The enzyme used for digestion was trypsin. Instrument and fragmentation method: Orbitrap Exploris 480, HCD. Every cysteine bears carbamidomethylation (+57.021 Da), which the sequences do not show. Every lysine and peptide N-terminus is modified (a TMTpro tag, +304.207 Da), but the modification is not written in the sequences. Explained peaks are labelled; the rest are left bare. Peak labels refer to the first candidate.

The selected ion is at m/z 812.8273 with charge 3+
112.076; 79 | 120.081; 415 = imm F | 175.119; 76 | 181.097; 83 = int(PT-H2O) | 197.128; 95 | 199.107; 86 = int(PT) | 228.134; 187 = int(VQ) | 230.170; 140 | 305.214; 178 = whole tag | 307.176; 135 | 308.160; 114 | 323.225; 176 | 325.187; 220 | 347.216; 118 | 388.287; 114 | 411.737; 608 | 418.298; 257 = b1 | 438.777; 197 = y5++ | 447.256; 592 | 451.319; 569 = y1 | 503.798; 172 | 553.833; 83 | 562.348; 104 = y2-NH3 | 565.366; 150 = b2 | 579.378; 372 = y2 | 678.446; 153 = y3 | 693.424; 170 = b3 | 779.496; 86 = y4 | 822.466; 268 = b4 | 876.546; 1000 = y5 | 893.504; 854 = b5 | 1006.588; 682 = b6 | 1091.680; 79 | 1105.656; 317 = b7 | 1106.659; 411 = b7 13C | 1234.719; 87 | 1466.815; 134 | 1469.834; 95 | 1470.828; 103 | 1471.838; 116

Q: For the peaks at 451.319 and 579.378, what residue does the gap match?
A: The distance between the peaks is 128.059, which fits the residue mass of glutamine (Q), 128.059.

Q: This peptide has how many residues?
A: Number of residues: 16.

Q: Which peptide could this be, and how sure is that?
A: IFQEALVQITLPTVQK
ID confidence: 99%

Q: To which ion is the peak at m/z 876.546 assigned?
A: The identity of the m/z 876.546 peak is y5: the last 5 residues (PTVQK), charge 1+.

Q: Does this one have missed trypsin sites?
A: Missed cleavages: none.